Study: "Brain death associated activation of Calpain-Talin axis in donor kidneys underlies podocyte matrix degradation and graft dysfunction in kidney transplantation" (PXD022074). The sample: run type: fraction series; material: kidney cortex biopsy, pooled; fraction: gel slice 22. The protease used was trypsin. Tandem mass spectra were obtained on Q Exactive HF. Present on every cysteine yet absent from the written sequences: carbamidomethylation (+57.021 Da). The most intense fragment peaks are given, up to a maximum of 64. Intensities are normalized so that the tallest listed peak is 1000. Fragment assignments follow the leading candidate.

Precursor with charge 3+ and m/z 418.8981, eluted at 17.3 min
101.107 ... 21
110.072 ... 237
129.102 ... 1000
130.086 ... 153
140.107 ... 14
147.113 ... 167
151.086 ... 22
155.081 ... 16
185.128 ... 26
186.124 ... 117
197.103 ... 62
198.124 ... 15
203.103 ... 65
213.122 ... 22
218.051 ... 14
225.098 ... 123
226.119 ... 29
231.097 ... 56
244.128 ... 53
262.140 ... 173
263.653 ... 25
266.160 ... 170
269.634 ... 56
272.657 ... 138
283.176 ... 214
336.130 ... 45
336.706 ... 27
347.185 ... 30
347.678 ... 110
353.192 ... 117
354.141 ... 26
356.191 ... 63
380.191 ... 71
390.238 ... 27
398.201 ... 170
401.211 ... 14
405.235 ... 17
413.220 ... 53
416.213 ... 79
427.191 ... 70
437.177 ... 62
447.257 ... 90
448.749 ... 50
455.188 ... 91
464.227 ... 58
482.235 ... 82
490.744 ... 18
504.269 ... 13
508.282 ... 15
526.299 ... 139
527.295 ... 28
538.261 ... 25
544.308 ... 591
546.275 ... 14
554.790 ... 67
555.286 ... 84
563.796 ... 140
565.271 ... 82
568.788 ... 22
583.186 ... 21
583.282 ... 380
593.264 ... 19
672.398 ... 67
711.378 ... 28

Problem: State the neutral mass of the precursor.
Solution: 1253.672 Da, from (m/z − 1.00728) × 3.

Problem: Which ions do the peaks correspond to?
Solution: a1 at 101.107, immonium H at 110.072, y1-H2O at 129.102, y1-NH3 at 130.086, y1 at 147.113, int PG at 155.081, int GK at 186.124, int SH-CO at 197.103, int TE-CO at 203.103, b2-NH3 at 213.122, int SH at 225.098, int TE at 231.097, y2-H2O at 244.128, y2 at 262.140, int HK at 266.160, y5++ at 272.657, int KPG at 283.176, int ESH-H2O at 336.130, y6++ at 336.706, b6-H2O++ at 347.185, b6-NH3++ at 347.678, int SHK at 353.192, int ESH at 354.141, b6++ at 356.191, y3 at 390.238, int PGKN(+0.98) at 398.201, y7++ at 405.235, precursor-NH3+++ at 413.220, y4 at 447.257, y8++ at 448.749, int TESH at 455.188, int ESHK at 482.235, y9-H2O++ at 504.269, y5 at 544.308, b10-NH3++ at 546.275, b10++ at 554.790, y10-NH3++ at 555.286, y10++ at 563.796, b5-H2O at 565.271, b5 at 583.282, y6 at 672.398, b6 at 711.378

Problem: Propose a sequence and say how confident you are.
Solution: KTESHKPGKN(+0.98)K - 99%